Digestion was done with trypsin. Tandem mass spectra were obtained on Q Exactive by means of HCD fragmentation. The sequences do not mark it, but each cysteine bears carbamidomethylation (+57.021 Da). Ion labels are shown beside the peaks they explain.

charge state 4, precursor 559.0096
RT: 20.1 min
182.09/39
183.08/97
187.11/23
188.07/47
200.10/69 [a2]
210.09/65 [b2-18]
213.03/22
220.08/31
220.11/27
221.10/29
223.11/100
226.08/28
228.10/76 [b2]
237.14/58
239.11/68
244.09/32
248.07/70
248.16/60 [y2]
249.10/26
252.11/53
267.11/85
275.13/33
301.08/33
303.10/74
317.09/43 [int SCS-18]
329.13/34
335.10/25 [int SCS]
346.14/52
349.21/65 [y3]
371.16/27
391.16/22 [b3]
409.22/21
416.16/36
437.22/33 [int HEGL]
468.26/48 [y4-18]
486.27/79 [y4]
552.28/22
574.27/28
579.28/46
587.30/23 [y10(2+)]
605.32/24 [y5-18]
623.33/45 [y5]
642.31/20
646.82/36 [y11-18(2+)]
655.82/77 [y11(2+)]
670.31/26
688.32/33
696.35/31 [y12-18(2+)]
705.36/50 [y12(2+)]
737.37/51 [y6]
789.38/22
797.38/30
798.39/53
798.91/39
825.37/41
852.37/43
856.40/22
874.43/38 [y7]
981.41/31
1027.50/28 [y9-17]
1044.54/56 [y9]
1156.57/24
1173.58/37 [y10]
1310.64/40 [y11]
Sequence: (+26)-NSYSCSVVHEGLHNHHTTK
Match probability: 85%
PTMs: an acetaldehyde adduct on the N-terminus; Theoretical neutral mass: 2232.0130 Da; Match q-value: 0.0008; Precursor neutral mass: 2232.009 Da; Residues whose order the peaks leave open: N1-S2, S4-V7, G11-L12, T18-K19